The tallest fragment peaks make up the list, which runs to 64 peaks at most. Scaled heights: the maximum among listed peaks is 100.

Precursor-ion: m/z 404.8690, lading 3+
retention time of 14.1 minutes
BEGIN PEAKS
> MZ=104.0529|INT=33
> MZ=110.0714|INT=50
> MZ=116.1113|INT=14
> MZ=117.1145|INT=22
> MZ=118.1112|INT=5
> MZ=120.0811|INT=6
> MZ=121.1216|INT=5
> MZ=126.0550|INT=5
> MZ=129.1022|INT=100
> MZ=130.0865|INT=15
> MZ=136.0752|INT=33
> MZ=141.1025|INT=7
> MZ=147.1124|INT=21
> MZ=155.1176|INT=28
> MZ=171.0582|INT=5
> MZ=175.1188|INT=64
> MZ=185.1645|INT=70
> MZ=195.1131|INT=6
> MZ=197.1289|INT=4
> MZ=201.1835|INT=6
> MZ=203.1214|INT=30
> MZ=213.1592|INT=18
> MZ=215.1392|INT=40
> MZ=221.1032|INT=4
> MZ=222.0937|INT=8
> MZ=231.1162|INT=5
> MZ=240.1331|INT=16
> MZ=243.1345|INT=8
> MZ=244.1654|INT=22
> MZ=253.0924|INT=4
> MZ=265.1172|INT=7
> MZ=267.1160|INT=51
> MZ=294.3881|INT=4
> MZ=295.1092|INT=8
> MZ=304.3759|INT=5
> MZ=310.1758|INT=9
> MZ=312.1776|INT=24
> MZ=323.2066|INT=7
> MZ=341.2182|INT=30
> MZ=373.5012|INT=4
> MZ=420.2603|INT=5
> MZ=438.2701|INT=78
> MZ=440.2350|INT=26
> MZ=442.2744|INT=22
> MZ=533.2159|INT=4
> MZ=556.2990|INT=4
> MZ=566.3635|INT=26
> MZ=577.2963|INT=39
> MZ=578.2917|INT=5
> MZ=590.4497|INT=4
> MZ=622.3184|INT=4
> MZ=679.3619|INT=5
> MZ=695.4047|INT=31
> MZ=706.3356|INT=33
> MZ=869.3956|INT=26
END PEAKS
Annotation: 175.1188: y1 +R, 312.1776: y2 +H, 440.2350: y3 +Q, 577.2963: y4 +H, 706.3356: y5 +E, 869.3956: y6 +Y, 213.1592: b2 +IV, 185.1645: a2, 104.0529: imm(M), 110.0714: imm(H), 136.0752: imm(Y)
Putative peptide: IVMYEHQHR
Reliability: 99%
Other candidates: none
Molecular formula: C53H81N17O14S | Theoretical neutral mass: 1211.5870 Da | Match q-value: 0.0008 | Measured neutral mass: 1211.585 Da

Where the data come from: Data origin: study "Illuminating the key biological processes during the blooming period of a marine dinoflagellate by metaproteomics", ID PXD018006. The sample is from Prorocentrum donghaiense. Sample details: material: cells (field phytoplankton); setting: coastal sea, dinoflagellate bloom area; extract: tryptic peptides, high-pH reversed-phase fraction. Peptides were produced with trypsin as the protease. Peptides were fragmented with HCD and the spectra were recorded on Q Exactive HF.